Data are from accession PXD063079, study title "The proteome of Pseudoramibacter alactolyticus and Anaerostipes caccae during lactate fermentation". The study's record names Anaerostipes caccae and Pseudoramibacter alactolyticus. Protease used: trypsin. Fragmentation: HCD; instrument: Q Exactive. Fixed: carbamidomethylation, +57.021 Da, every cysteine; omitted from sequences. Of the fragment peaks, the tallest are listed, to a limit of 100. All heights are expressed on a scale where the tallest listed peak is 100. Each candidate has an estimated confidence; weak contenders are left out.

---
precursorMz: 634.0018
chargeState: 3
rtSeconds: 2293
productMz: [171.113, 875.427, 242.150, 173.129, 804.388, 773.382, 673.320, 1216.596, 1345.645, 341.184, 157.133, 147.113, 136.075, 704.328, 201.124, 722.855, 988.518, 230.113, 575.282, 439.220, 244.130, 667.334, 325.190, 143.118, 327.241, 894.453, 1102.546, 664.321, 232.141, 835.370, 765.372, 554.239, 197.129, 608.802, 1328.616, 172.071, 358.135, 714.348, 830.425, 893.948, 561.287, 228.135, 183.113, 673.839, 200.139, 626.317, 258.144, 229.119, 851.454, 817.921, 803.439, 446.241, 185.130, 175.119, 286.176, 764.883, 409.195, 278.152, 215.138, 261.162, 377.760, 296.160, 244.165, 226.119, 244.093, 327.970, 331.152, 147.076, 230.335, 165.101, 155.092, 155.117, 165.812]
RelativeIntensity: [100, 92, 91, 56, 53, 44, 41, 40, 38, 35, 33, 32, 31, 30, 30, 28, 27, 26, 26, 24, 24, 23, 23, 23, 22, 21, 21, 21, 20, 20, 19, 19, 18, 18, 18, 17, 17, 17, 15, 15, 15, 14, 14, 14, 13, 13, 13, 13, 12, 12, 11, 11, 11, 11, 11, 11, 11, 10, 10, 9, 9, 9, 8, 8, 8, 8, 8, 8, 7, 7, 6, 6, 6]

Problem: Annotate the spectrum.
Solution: 147.11 y1 | 439.22 y3 | 554.24 y4 | 667.33 y5 | 804.39 y6 | 875.43 y7 | 988.52 y8 | 1102.55 y9 | 1216.60 y10 | 608.80 y10²⁺ | 1345.65 y11 | 673.32 y11²⁺ | 722.86 y12²⁺ | 773.38 y13²⁺ | 893.95 y16²⁺ | 171.11 b2 | 242.15 b3 | 258.14 y2-H2O | 1328.62 y11-NH3 | 664.32 y11-H2O²⁺ | 714.35 y12-NH3²⁺ | 143.12 a2 | 157.13 int. AI-CO | 173.13 int. TV-CO | 183.11 int. TV-H2O | 185.13 int. AI | 197.13 int. IT-H2O | 200.14 int. NI-CO | 201.12 int. TV | 215.14 int. IT | 228.14 int. NI | 229.12 int. VE | 244.09 int. EN | 286.18 int. AIT | 358.14 int. ENN | 136.08 Y immonium | 894.45 y16²⁺+i

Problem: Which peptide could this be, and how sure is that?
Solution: LGAITVENNIAHIDYEK [confident, 99%]

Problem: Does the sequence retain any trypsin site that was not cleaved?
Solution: No.